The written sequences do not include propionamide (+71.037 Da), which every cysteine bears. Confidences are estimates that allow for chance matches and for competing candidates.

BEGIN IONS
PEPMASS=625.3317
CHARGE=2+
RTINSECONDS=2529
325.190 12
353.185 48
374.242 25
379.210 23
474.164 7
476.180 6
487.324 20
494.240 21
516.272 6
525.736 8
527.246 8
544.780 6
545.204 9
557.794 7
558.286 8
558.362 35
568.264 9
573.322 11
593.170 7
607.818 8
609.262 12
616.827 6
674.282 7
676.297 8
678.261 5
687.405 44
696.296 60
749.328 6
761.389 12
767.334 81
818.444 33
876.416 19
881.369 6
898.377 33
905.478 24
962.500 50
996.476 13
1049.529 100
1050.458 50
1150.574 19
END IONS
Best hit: VTSGSMEALNLK
Confidence in the match: confident, 99%
Competing matches: none
Modifications: none; Molecular formula: C52H92N14O19S; Calculated mass: 1248.6384 Da; Precursor mass error: +8.4 ppm; Explained intensity: 43%; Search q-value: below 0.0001; Protein: Liprin-alpha-4 (PPFIA4, O75335); Protein's organism: Homo sapiens; Observed mass: 1248.649 Da; Residues the ladder does not order: N10-K12
Assigned peaks:
  374.24 y3
  487.32 y4
  558.36 y5
  687.41 y6
  818.44 y7
  905.48 y8
  962.50 y9
  1049.53 y10
  1150.57 y11
  876.42 b9
  674.28 b7-H2O

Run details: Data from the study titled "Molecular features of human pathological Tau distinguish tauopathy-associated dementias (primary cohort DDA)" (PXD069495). Sample from Homo sapiens. Cortex homogenised, sarkosyl-insoluble fraction isolated by ultracentrifugation, FASP trypsin digestion with acrylamide alkylation, C18 desalting; nanoElute C18 90 min gradient on timsTOF Pro in DDA-PASEF mode. Conditions of this sample: material: cerebral cortex; clinical group: chronic traumatic encephalopathy; extract: sarkosyl-insoluble fraction. Proteins were digested with trypsin. These spectra were measured on timsTOF Pro.